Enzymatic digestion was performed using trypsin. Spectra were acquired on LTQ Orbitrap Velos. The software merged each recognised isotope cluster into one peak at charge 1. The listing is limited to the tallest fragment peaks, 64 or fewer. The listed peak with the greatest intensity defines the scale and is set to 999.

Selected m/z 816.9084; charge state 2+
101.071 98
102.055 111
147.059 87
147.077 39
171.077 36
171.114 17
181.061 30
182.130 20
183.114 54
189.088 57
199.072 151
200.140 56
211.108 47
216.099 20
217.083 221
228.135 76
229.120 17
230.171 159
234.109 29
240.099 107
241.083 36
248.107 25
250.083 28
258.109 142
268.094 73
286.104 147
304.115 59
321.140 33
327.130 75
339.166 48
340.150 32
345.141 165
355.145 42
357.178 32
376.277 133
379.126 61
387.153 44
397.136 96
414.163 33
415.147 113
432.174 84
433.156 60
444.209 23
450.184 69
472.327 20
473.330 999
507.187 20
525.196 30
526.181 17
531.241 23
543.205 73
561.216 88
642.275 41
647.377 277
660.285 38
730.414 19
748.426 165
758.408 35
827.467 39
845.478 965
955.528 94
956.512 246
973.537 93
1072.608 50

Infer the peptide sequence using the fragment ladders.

Converting the precursor at m/z 816.9084 (2+) to neutral mass gives 1631.802 Da.

Here is the y series, read from the C-terminus and starting from water plus a proton (19.018):
y1 376.277: +357.259 = K(+229.16)
y2 473.330: +97.053 = P
y3 647.377: +174.047 = C(+71.04)
y4 748.426: +101.049 = T
y5 845.478: +97.052 = P
y6 973.537: +128.059 = Q
y7 1072.608: +99.071 = V
From the last y ion to the intact peptide (MH+): 560.20 = unidentified residues

b series (read from the N-terminus; start 1.007, a proton):
b2 217.083: +216.076 = tentatively D + T, or E + S, order unknown
b3 304.115: +87.032 = S
b4 433.156: +129.041 = E
b5 561.216: +128.060 = Q
b6 660.285: +99.069 = V

Together the steps give [216.076 Da]SEQVQPTC(pam)PK(tmt), with each open stretch written as its mass.

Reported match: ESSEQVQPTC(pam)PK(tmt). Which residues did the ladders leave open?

216.076: ES, 216.075 by calculation
The whole peptide comes to 1631.803 Da, against 1631.802 measured.

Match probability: 99%
Assigned peaks: {"376.277": "y1", "473.330": "y2", "647.377": "y3", "748.426": "y4", "845.478": "y5", "973.537": "y6", "1072.608": "y7", "217.083": "b2", "304.115": "b3", "433.156": "b4", "561.216": "b5", "660.285": "b6", "730.414": "y4-H2O", "827.467": "y5-H2O", "955.528": "y6-H2O", "956.512": "y6-NH3", "199.072": "b2-H2O", "286.104": "b3-H2O", "415.147": "b4-H2O", "543.205": "b5-H2O", "642.275": "b6-H2O", "102.055": "a1", "189.088": "a2", "200.140": "internal QV-CO", "228.135": "internal QV", "240.099": "internal EQ-H2O", "258.109": "internal EQ", "327.130": "internal SEQ-H2O", "339.166": "internal EQV-H2O", "345.141": "internal SEQ", "357.178": "internal EQV", "432.174": "internal SSEQ", "444.209": "internal SEQV", "101.071": "imm Q", "230.171": "tag ion"}